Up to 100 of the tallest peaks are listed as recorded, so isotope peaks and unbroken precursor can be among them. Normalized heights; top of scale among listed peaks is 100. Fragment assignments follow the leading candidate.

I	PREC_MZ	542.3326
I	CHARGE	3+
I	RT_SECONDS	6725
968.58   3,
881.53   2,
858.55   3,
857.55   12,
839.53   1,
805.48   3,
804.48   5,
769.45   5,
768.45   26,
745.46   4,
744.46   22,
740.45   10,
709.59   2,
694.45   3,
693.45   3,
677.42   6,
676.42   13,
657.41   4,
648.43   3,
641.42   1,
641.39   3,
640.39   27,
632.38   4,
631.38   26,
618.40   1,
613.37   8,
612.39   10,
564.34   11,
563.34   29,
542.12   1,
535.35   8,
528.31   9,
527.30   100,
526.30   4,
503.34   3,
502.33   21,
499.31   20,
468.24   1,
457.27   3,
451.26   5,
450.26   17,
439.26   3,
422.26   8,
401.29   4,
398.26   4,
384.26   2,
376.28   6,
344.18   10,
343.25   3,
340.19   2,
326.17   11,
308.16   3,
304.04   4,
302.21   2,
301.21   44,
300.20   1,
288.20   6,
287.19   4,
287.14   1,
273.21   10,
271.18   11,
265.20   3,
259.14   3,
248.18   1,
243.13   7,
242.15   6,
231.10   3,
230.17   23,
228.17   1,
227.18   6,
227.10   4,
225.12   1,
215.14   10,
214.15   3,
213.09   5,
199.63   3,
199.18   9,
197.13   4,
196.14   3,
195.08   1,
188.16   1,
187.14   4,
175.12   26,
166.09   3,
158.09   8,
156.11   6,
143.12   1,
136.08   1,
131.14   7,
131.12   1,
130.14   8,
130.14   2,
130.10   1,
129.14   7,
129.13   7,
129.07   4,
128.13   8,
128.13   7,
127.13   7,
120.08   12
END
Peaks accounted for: reporter ion 127.13; reporter ion 128.13; reporter ion 128.13; reporter ion 129.13; reporter ion 129.14; reporter ion 130.14; reporter ion 130.14; reporter ion 131.14; y1-NH3+ 158.09; y1+ 175.12; int TL-CO 187.14; int TL-H2O 197.13; int LL-CO 199.18; int ET-H2O 213.09; int LQ-CO 214.15; int TL 215.14; int EL-H2O 225.12; int PE 227.10; int LL 227.18; tag ion 230.17; int ET 231.10; int LQ 242.15; int EL 243.13; y2-NH3+ 271.18; a1+ 273.21; y2+ 288.20; b1+ 301.21; b1+ iso1 302.21; int LET-H2O 326.17; int PEL 340.19; int LET 344.18; y3-NH3+ 384.26; b2+ 398.26; y3+ 401.29; int LLET 457.27; int PELQ 468.24; a3+ 499.31; y4+ 502.33; y4+ iso1 503.34; b3+ 527.30; b3+ iso1 528.31; a4+ 612.39; y5-H2O+ 613.37; y5+ 631.38; y5+ iso1 632.38; b4+ 640.39; b4+ iso1 641.39; a5+ 740.45; y6+ 744.46; y6+ iso1 745.46; b5+ 768.45; b5+ iso1 769.45; y7-H2O+ 839.53; y7+ 857.55; y7+ iso1 858.55; b6+ 881.53; y8-NH3+ 968.58
Peptide matches: {"[+229.1629]-APELQLLETLLR": "99%"}
Chemical formula: C71[13C]4H130N17[15N]O21
Calculated mass: 1623.9762 Da
Explained intensity: 75%
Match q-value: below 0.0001
Observed mass: 1623.976 Da
Order not fixed by the main ion series: none

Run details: The analysed material came from Mus musculus. Recorded for this sample: material: liver. Digest: trypsin. Instrument used: Q Exactive HF.